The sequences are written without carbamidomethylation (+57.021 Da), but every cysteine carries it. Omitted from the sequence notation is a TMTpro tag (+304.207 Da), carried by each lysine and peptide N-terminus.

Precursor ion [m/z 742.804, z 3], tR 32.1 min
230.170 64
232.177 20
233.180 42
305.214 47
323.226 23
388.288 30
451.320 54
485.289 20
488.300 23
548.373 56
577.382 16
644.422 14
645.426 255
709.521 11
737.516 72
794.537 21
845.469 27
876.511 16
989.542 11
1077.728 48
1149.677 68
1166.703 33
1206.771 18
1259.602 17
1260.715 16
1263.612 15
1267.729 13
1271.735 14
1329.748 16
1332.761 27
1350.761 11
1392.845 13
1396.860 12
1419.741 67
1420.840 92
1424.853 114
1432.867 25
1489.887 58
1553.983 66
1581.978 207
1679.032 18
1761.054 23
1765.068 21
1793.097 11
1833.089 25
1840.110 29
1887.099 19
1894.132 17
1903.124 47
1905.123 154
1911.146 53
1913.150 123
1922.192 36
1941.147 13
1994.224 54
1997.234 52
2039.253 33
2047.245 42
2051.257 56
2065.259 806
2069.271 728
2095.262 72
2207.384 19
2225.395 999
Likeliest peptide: KGPEEKPPK (0.99)
Calculated mass: 2225.3890 Da; Matched intensity: 20%; Bond coverage: 7 of 8; From protein: PC4 and SFRS1-interacting protein (Psip1, Q812D1); Measured neutral mass: 2225.390 Da; Order taken from the database: P3-E4
Matched peaks: 305.214 is cleaved tag, 451.320 is y1, 548.373 is y2, 645.426 is y3, 709.521 is a1, 737.516 is b1, 794.537 is b2, 1077.728 is y4, 1149.677 is b5, 1206.771 is y5, 1432.867 is y7, 1489.887 is y8, 1553.983 is a6, 1581.978 is b6, 1679.032 is b7

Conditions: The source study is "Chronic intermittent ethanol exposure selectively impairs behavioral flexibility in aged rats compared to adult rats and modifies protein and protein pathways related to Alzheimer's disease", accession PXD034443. Taxonomy: Rattus norvegicus. Sample conditions: material: hippocampus; time: aged (70 weeks old at start); tmt mix: ethanol gavage and water gavage rats; fraction: 12. enzyme=trypsin. Mass spectrometer used: Q Exactive HF.